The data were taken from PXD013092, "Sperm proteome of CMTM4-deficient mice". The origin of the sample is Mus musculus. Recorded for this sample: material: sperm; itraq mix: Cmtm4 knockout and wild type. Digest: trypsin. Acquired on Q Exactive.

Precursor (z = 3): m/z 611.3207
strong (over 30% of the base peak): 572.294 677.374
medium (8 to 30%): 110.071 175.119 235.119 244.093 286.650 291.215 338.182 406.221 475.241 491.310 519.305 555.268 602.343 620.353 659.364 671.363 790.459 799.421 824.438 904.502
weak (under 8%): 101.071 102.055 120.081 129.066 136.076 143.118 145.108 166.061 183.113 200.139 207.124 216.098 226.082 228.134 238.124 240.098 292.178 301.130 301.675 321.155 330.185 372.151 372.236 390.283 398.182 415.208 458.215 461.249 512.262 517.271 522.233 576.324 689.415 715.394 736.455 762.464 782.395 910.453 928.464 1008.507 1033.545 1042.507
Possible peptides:
* (itraq4)-FNLTGLNEQVPHYR 0.99
PTMs: an iTRAQ 4-plex tag on the N-terminus | Formula: C80[13C]3H126N23[15N]O23 | Calculated monoisotopic mass: 1830.9499 Da | Matched intensity: 84% | Backbone bonds with an ion: 13 of 13 | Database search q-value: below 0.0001
Fragment matches:
m/z 101.07: Q immonium
m/z 102.06: E immonium
m/z 110.07: H immonium
m/z 120.08: F immonium
m/z 136.08: Y immonium
m/z 145.11: intact tag
m/z 175.12: y1
m/z 200.14: internal NL-CO
m/z 207.12: internal PH-CO
m/z 216.10: internal NE-CO
m/z 226.08: internal NE-H2O
m/z 228.13: internal NL
m/z 235.12: internal PH
m/z 238.12: y3++
m/z 244.09: internal NE
m/z 286.65: y4++
m/z 292.18: b1
m/z 301.13: internal HY
m/z 321.16: y2-NH3
m/z 338.18: y2
m/z 372.15: internal NEQ
m/z 398.18: internal PHY
m/z 406.22: b2
m/z 458.22: y3-NH3
m/z 475.24: y3
m/z 491.31: a3
m/z 519.31: b3
m/z 555.27: y4-NH3
m/z 572.29: y4
m/z 602.34: b4-H2O
m/z 620.35: b4
m/z 659.36: b5-H2O
m/z 671.36: y5
m/z 677.37: b5
m/z 762.46: a6
m/z 782.40: y6-NH3
m/z 790.46: b6
m/z 799.42: y6
m/z 904.50: b7
m/z 910.45: y7-H2O
m/z 928.46: y7
m/z 1033.55: b8
m/z 1042.51: y8